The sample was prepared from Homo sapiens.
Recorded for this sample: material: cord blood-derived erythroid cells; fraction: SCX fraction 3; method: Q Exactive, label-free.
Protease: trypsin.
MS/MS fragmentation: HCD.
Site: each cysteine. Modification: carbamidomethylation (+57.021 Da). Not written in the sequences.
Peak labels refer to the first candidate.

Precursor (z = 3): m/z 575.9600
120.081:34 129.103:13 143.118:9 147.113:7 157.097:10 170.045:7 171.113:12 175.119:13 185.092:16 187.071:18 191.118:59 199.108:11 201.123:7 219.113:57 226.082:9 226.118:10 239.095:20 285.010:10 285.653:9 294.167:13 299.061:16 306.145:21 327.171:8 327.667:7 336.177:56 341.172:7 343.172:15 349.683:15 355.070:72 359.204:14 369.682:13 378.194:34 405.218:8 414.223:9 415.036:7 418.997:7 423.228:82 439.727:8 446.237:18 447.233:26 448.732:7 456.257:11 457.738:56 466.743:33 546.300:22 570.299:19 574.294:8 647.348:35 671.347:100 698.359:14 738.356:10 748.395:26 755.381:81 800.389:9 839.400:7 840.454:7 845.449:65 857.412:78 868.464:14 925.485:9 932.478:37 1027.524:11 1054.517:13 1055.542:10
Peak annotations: {"y1": 175.119, "y3": 359.204, "y4": 446.237, "y5": 574.294, "y6": 671.347, "y6++": 336.177, "y7": 800.389, "y8": 857.412, "y10": 1027.524, "b3": 343.172, "b4": 456.257, "b5": 570.299, "b5++": 285.653, "b6": 698.359, "b6++": 349.683, "b7": 755.381, "b7++": 378.194, "b8": 868.464, "b9": 925.485, "y6-H2O++": 327.171, "y6-NH3++": 327.667, "y8-H2O": 839.400, "b6-NH3++": 341.172, "b7-NH3": 738.356, "b7-NH3++": 369.682, "int. GI-CO": 143.118, "int. SP-CO": 157.097, "int. GI": 171.113, "int. SP": 185.092, "int. AD": 187.071, "int. PQ": 226.118}
Leading candidate: RADLNQGIGEPQSPSR picked at isotope +1 (90%)
Modified residues: none; Molecular formula: C70H117N25O26; Theoretical neutral mass: 1723.8602 Da; Source protein: EF-hand domain-containing protein D2 (EFHD2, Q96C19); Protein positions: 62-77; Species: Homo sapiens; Order not fixed by the main ion series: R1-D3, P14-S15